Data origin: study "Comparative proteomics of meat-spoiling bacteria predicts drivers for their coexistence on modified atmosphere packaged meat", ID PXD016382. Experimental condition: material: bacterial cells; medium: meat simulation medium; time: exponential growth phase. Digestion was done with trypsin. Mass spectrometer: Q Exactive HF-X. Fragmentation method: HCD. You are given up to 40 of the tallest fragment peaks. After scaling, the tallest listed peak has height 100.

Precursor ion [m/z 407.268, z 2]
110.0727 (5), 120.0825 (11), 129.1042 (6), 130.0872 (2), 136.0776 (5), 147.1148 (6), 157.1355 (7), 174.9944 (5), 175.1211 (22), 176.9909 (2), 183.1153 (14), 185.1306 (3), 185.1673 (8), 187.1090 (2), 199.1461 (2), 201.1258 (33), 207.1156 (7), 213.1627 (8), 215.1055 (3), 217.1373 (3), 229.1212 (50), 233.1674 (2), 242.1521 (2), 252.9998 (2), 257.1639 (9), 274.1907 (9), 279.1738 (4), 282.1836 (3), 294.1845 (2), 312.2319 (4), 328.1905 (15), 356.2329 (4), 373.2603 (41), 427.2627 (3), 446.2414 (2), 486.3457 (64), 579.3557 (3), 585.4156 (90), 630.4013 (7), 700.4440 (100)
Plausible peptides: {"IDVLVVR": "firm"}
Theoretical neutral mass: 812.5120 Da | Explained intensity: 82% | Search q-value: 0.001 | Taxon: Leuconostoc gelidum | Neutral mass: 812.521 Da | Cleavage: one end was not made by the enzyme | Order not fixed by the main ion series: none
Explained peaks:
110.0727 5 ?
120.0825 11 ?
129.1042 6 ?
130.0872 2 ?
136.0776 5 ?
147.1148 6 ?
157.1355 7 ?
174.9944 5 ?
175.1211 22 y1
176.9909 2 ?
183.1153 14 ?
185.1306 3 ?
185.1673 8 int. VL-CO
187.1090 2 int. DV-CO
199.1461 2 int. VV
201.1258 33 a2
207.1156 7 ?
213.1627 8 int. VL
215.1055 3 int. DV
217.1373 3 ?
229.1212 50 b2
233.1674 2 ?
242.1521 2 ?
252.9998 2 ?
257.1639 9 y2-NH3
274.1907 9 y2
279.1738 4 ?
282.1836 3 ?
294.1845 2 ?
312.2319 4 int. VLV
328.1905 15 b3
356.2329 4 y3-NH3
373.2603 41 y3
427.2627 3 int. DVLV
446.2414 2 ?
486.3457 64 y4
579.3557 3 ?
585.4156 90 y5
630.4013 7 ?
700.4440 100 y6